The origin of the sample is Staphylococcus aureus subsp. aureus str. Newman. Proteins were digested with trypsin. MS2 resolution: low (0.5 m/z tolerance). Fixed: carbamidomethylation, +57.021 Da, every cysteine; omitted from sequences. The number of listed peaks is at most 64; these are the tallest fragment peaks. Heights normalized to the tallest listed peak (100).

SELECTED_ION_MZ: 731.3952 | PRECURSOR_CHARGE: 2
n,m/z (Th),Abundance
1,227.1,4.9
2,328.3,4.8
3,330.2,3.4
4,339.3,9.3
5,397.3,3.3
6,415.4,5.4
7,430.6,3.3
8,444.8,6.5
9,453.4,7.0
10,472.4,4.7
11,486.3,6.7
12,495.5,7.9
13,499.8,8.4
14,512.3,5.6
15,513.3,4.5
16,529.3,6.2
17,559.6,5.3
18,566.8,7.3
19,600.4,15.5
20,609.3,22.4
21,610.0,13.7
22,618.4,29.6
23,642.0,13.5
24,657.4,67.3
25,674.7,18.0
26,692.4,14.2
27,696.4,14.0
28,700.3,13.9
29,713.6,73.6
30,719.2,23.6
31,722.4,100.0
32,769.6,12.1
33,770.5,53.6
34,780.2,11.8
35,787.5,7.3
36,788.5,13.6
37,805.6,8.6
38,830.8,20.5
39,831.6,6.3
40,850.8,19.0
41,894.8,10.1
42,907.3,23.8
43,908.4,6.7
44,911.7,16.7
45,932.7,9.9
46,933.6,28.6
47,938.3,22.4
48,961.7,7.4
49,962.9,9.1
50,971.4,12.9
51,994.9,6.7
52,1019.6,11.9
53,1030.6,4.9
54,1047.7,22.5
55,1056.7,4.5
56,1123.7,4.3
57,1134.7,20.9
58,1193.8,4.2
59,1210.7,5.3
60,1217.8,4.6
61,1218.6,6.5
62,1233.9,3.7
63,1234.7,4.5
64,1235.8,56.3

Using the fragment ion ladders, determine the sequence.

For the precursor at m/z 731.3952 in charge state 2+, the neutral mass is 1460.776 Da.

Start at 19.018 (water plus a proton) and follow the y series from the C-terminus:
y? 339.3: +320.3 = tentatively C(+57.02) + C(+57.02)
y? 453.4: +114.1 = N
y? 600.4: +147.0 = F
y? 657.4: +57.0 = G
y? 770.5: +113.1 = L/I
y? 933.6: +163.1 = Y
y? 1047.7: +114.1 = N
y? 1134.7: +87.0 = S
y? 1235.8: +101.1 = T
The whole peptide (MH+) lies 226.0 above the last y ion, matching a gap (could be E + P, or L/I + L/I, in either order)

b ions read from the N-terminal end; the starting point is a proton (1.007):
b? 328.3: +327.3 = an unresolved gap
b? 415.4: +87.1 = S
b? 529.3: +113.9 = N
b? 692.4: +163.1 = Y
b? 805.6: +113.2 = L/I
b? 1123.7: +318.1 = an unresolved gap
b? 1210.7: +87.0 = S
The whole peptide (MH+ - H2O) lies 233.1 above the last b ion, matching an unresolved gap

Sequence with mass gaps: <226.0>TSNYLGFNS<233.1>. Leu and Ile weigh the same, so both are written L.

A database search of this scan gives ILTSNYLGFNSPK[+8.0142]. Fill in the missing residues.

IL accounts for the 226.0 gap (calc. 226.168).
PK[+8.0142] accounts for the 233.1 gap (calc. 233.162).
Total: 1460.775 Da calculated, 1460.776 Da from the precursor.

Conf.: almost certain, 99%
Fragment assignments:
- precursor-H2O++, 722.4
- y6+, 657.4
- y11+, 1235.8
- y7+, 770.5
- y11++, 618.4
- y8+, 933.6
- y9+, 1047.7
- y10+, 1134.7
- y5+, 600.4
- b6+, 692.4
- b7-NH3+, 788.5
- y3+, 339.3
- b7+, 805.6
- b7-H2O+, 787.5
- y4+, 453.4
- y11-NH3+, 1218.6
- b5+, 529.3
- b5-NH3+, 512.3
- b4+, 415.4
- b11+, 1210.7
- y9-NH3+, 1030.6
- b3+, 328.3
- y11-H2O+, 1217.8
- b10+, 1123.7
- b11-NH3+, 1193.8
- b4-H2O+, 397.3